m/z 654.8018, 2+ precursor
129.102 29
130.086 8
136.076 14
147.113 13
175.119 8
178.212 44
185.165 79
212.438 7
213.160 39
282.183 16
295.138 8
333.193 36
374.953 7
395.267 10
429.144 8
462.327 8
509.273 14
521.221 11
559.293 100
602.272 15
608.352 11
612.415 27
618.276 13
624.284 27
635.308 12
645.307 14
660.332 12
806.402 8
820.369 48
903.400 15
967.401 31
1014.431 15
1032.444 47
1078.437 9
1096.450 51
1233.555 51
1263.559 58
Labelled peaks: 147.11 is y1 +K; 333.19 is y2 +W; 559.29 is y4 +PE; 660.33 is y5 +T; 820.37 is y6 +C[Carbamidomethyl]; 967.40 is y7 +M[Oxidation]; 1096.45 is y8 +E; 213.16 is b2 +LV; 129.10 is y1-H2O; 130.09 is y1-NH3; 903.40 is y7-CH4SO; 1032.44 is y8-CH4SO; 1078.44 is y8-H2O; 185.17 is a2
Top candidate: LVEM[Oxidation]C[Carbamidomethyl]TPEWK
Reliability: confident
Mods: oxidation on M4 and carbamidomethylation on C5
Precursor mass error: +0.0 ppm
Explained intensity: 56%
Cleavages seen: 7 of 9
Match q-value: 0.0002
Organism: Trichoplusia ni

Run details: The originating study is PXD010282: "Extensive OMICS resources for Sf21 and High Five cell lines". Species in the dataset: Spodoptera frugiperda and Trichoplusia ni. Sample conditions: strain: High Five; material: cells; extract: tryptic peptides, high pH reversed-phase prefractionated; method: MaxQuant Andromeda peak list, HCD FTMS. The peptides come from proteins digested with trypsin. Multiply charged fragments may be listed at their singly charged m/z, since the data were charge-deconvoluted.